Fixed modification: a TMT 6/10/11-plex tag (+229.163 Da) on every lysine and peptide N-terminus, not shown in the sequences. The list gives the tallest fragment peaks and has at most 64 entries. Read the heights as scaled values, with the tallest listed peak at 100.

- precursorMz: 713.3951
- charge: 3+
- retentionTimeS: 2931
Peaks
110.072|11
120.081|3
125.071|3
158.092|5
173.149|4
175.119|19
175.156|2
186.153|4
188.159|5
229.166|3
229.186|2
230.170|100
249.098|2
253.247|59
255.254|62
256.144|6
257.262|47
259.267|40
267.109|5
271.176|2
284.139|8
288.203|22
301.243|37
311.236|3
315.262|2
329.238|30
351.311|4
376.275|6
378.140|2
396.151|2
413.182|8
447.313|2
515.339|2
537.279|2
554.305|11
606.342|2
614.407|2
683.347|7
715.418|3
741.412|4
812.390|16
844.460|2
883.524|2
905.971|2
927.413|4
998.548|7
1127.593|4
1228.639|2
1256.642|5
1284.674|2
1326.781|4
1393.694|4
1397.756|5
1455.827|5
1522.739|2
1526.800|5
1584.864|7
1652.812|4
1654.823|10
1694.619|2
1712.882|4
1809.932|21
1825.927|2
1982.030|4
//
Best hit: VPWEIKDEEHEIR (prob. 0.99)
Modified residues: only the fixed ones | Precursor mass error: +2.9 ppm | Share of listed intensity explained: 52% | Cleavages seen: 11 of 12 | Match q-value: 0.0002 | Neutral mass: 2137.163 Da | Stretches of unproven order: H10-E11
Annotation: 110.072: immonium H | 158.092: y1-NH3 | 175.119: y1 | 230.170: tag ion | 271.176: y2-NH3 | 288.203: y2 | 301.243: a1 | 329.238: b1 | 378.140: internal EEH-H2O | 396.151: internal EEH | 413.182: internal PWE | 537.279: y4-NH3 | 554.305: y4 | 683.347: y5 | 715.418: internal EIKD | 741.412: b4 | 812.390: y6 | 883.524: internal PWEIK | 927.413: y7 | 998.548: internal PWEIKD | 1284.674: y8 | 1326.781: b7 | 1397.756: y9 | 1455.827: b8 | 1526.800: y10 | 1584.864: b9 | 1712.882: y11 | 1809.932: y12

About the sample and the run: The material is from Lathyrus oleraceus subsp. oleraceus. The proteins were cleaved with trypsin. Which instrument? Q Exactive.